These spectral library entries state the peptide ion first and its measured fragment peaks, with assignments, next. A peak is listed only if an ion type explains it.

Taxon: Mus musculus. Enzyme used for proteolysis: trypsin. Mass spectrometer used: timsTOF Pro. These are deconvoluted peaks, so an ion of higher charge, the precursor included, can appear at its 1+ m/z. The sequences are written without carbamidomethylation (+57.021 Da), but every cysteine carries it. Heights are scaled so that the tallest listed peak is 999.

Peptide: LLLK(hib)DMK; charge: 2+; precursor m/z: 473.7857
199.181 15 a2
227.175 17 b2
393.180 46 y3
443.249 20 LK(hib)D internal
464.779 20 precursor-H2O 2+
554.391 10 b4
607.312 190 y4
651.414 11 b5-H2O
669.421 71 b5
702.386 25 y5-H2O
720.396 999 y5
833.480 311 y6
946.565 420 precursor
Match confidence: probable, 90%